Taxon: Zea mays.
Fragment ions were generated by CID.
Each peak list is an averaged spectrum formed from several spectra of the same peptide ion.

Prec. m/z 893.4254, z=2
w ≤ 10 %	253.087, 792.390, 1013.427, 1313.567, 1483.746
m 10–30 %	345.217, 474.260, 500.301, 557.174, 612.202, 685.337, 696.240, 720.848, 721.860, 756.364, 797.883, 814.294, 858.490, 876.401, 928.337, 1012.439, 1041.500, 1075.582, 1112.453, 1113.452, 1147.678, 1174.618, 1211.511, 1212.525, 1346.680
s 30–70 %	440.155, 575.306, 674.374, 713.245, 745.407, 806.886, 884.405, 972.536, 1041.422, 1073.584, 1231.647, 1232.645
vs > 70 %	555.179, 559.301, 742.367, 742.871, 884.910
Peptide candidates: {"[Acetyl]-MEHDGTTNLAVTEAVR": 0.99}
Formula: C73H120N22O28S; Backbone bonds with an ion: 13 of 15; Order not shown by the fragments: A14-R16
Matched peaks:
y3 345.217
y4 474.260
y5 575.306
y6 674.374
y7 745.407
y8 858.490
y9 972.536
y10 1073.584
y11 1174.618
y12 1231.647
y13 1346.680
y14 1483.746
y14^2 742.367
y15^2 806.886
b3 440.155
b4 555.179
b5 612.202
b6 713.245
b7 814.294
b8 928.337
b9 1041.422
b10 1112.453
b11 1211.511
y15-18^2 797.883
a9 1013.427
prec-18^2 884.405
prec-17^2 884.910
int(HD) 253.087
y14^2 iso1 742.871
b11 iso1 1212.525
y12 iso1 1232.645